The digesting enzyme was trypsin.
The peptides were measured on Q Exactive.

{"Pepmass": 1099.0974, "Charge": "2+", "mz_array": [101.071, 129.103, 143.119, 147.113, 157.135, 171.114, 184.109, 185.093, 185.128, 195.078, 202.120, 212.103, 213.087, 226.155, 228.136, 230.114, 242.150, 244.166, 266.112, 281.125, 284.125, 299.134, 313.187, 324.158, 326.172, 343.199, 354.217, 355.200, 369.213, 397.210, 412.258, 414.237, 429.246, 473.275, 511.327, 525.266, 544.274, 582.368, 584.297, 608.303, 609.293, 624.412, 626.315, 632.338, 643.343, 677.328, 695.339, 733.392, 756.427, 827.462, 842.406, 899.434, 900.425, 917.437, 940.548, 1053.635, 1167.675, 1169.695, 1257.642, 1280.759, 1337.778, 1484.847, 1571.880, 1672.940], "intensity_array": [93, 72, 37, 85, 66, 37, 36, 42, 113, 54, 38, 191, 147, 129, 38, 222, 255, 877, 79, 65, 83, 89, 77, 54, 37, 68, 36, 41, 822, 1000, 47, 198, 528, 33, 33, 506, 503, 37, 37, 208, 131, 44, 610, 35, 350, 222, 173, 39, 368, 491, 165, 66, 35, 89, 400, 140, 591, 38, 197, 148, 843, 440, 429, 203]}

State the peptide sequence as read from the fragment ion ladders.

Precursor: m/z 1099.0974; charge: 2+; neutral mass: 2196.180 Da.

y series, read from the C-terminus, beginning at water plus a proton (19.018):
y1 147.113: +128.095 = K
y2 244.166: +97.053 = P
y4 429.246: +185.080 = a gap that could be A + N, or G + Q
y5 544.274: +115.028 = D
y6 643.343: +99.069 = V
y7 756.427: +113.084 = L/I
y8 827.462: +71.035 = A
y9 940.548: +113.086 = L/I
y10 1053.635: +113.087 = L/I
y11 1167.675: +114.040 = N
y12 1280.759: +113.084 = L/I
y13 1337.778: +57.019 = G
y14 1484.847: +147.069 = F
y15 1571.880: +87.033 = S
y16 1672.940: +101.060 = T
Last y -> MH+ (whole peptide): 524.25 = residues not identified by this step

b series, N-terminal residue first, counted from a proton (1.007):
b2 213.087: +212.080 = a gap that could be D + P
b3 284.125: +71.038 = A
b4 397.210: +113.085 = L/I
b5 525.266: +128.056 = Q
b6 626.315: +101.049 = T
b 917.437: +291.122 = a gap that could be Q + Y
b 1257.642: +340.205 = residues not identified by this step

Putting the steps together: [gap 212.080]ALQTSFGLNLLALVD[gap 185.080]PK. This is not a full sequence. I and L are not distinguished.

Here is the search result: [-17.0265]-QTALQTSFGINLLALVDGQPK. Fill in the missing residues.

[-17.0265]-QT accounts for the 212.080 gap (calc. 212.080).
GQ accounts for the 185.080 gap (calc. 185.080).
Peptide mass: 2196.179 Da (calculated).

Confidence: almost certain
Interpreted peaks: b4 397.210, y2 244.166, y13 1337.778, a4 369.213, b6 626.315, y11 1167.675, y4 429.246, b5 525.266, y5 544.274, y8 827.462, y14 1484.847, y15 1571.880, y9 940.548, y7 756.427, y6 643.343, LQ internal 242.150, QT internal 230.114, b6-H2O 608.303, y16 1672.940, TALQ internal 414.237, b12 1257.642, QT-H2O internal 212.103, b7-H2O 695.339, b8-H2O 842.406, y12 1280.759, b2 213.087, y10 1053.635, b6-NH3 609.293, y2-H2O 226.155, AL internal 185.128, Imm-Q 101.071, b9 917.437, y1 147.113, b3 284.125, b3-H2O 266.112, ALQ internal 313.187, y1-H2O 129.103, LQT internal 343.199, AL-CO internal 157.135, b9-H2O 899.434, b2-H2O 195.078, NLLA internal 412.258, a2 185.093, y3-NH3 355.200, QT-CO internal 202.120, IN internal 228.136, GI-CO internal 143.119, GI internal 171.114